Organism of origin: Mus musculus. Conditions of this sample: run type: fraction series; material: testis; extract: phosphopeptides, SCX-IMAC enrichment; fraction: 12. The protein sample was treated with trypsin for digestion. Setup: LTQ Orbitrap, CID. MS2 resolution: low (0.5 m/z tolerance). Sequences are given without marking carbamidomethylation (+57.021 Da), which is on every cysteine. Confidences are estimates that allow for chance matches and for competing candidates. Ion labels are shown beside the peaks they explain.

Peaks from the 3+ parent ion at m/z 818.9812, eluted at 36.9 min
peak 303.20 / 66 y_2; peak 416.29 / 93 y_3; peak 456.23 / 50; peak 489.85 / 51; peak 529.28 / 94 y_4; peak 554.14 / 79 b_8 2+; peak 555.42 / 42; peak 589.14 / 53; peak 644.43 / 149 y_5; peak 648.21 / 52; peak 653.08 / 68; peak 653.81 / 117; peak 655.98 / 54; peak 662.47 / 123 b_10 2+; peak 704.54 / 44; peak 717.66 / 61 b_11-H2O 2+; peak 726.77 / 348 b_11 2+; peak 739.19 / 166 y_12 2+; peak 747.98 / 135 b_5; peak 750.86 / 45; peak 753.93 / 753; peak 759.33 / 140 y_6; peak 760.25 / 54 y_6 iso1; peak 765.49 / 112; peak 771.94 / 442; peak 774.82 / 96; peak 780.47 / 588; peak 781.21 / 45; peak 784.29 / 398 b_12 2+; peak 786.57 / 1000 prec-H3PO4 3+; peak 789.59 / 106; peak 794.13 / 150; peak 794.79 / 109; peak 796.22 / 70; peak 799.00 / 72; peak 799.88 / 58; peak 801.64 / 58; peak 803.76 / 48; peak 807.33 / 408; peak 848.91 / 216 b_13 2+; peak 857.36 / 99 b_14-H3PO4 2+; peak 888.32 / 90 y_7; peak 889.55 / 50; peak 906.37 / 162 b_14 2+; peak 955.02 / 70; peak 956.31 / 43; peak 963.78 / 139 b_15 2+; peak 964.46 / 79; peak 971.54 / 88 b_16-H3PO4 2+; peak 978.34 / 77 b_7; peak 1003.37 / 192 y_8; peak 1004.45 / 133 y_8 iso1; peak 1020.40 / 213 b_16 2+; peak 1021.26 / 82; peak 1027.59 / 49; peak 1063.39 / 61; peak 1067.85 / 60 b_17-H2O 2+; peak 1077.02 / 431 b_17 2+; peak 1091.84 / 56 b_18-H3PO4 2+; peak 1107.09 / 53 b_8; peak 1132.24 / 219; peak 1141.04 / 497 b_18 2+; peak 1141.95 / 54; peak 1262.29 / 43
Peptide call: RRTS[+79.9663]S[+79.9663]DDESEEDEDDLLQR
Probability: 50%
Could also be: RRT[+79.9663]S[+79.9663]SDDESEEDEDDLLQR (20%); RRT[+79.9663]SS[+79.9663]DDESEEDEDDLLQR (20%)
The site of the modification is ambiguous.
Neutral mass: 2453.922 Da